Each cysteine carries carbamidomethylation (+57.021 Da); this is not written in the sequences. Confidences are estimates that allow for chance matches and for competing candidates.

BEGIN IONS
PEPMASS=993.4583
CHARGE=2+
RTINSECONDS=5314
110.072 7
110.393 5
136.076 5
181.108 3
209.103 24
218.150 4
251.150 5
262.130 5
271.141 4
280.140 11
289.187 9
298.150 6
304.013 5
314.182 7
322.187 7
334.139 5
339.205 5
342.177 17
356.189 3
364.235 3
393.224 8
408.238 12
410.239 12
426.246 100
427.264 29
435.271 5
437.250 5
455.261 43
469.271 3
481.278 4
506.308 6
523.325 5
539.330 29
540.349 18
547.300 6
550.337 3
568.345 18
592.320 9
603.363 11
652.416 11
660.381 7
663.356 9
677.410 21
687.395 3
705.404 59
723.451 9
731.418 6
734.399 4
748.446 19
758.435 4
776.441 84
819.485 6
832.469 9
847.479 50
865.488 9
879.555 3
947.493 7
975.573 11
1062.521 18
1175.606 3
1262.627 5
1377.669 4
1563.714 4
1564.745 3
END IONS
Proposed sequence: YSTAGEDSIN(deam)DTQPIFAR, fairly high, 90%
Mods: deamidation on N10
Formula: C85H128N22O33
Monoisotopic mass: 1984.9014 Da
Mass error: +0.3 ppm
Explained intensity: 11%
Bond coverage: 11 of 17
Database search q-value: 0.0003
From protein: Amidophosphoribosyltransferase (purF, A0AAI8MPA0)
Neutral mass: 1984.902 Da
Residues whose order the peaks leave open: Y1-A4, G5-E6, F16-R18
Annotation:
y3 393.224
y4 506.308
y5 603.363
y6 731.418
y7 832.469
y8 947.493
y9 1062.521
y10 1175.606
y11 1262.627
y12 1377.669
y14 1563.714
b3-H2O 334.139
Imm-Y 136.076

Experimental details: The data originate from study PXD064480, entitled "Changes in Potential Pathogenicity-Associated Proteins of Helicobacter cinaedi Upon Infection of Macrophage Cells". Organism: Helicobacter cinaedi CCUG 18818 = ATCC BAA-847. Sample details: strain: ATCC BAA-847. The proteins underwent trypsin digestion. The spectra were recorded on Q Exactive HF.